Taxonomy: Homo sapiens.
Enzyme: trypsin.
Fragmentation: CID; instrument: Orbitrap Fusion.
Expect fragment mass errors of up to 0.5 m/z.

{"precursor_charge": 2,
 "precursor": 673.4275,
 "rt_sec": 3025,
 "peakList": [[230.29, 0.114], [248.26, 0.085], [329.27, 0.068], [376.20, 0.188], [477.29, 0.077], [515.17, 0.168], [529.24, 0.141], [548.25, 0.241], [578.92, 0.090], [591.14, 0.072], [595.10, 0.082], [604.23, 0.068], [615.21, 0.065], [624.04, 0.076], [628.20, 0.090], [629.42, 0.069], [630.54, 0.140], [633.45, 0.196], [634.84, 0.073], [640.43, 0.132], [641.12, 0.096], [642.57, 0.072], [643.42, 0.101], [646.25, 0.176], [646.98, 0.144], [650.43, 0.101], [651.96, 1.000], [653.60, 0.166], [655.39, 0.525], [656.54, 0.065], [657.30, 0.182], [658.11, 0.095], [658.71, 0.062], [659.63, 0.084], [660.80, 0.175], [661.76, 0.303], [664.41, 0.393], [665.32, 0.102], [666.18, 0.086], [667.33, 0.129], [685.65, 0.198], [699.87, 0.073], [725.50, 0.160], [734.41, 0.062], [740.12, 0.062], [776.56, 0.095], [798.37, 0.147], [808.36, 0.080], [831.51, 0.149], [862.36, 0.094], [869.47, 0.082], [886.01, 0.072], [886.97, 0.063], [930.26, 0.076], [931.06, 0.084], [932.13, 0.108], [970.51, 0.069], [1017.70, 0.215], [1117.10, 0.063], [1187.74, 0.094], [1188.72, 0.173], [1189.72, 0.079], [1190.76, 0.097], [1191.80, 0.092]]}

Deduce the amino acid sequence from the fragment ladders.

For precursor m/z 673.4275 and charge 2+: neutral mass 1344.840 Da.

The y-ion series, read from the C-terminus, with a start of 19.018 (water plus a proton):
y1 376.20: +357.18 = K(+229.16)
y2 477.29: +101.09 = T
y3 548.25: +70.96 = A
y4 661.76: +113.51 = L/I
y? 831.51: +169.75 = tentatively A + V, or G + L/I, order unknown
y? 1017.70: +186.19 = tentatively W, or A + D, or E + G, or S + V, order unknown
From the final y ion to the whole peptide (MH+): 328.15 = V with the terminal +229.16

b ladder, starting at 1.007 for a proton, read from the N-terminus:
b1 329.27: +328.26 = V with the terminal +229.16
b? 515.17: +185.90 = tentatively W, or A + D, or E + G, or S + V, order unknown
b? 798.37: +283.20 = tentatively P + W, order unknown
b? 869.47: +71.10 = A
b? 970.51: +101.04 = T
The gap from the last b ion to the whole peptide (MH+, less water) is 357.33, which corresponds to K(+229.16)

What the steps support is [TMT6plex]-V[185.90 Da][169.75 Da]LATK[TMT6plex]; they leave the rest open. L = Leu or Ile.

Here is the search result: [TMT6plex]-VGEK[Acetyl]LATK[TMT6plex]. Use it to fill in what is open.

185.90 = GE (calculated 186.064)
169.75 = K[Acetyl] (calculated 170.106)
The peptide's calculated mass is 1344.838 Da.

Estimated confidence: 99%
Fragment assignments:
  664.41 precursor-H2O^2+
  661.76 y4
  548.25 y3
  1017.70 y7
  376.20 y1
  515.17 b3
  831.51 y5
  798.37 b5
  667.33 b4-H2O
  643.42 y4-H2O
  869.47 b6
  477.29 y2
  970.51 b7
  329.27 b1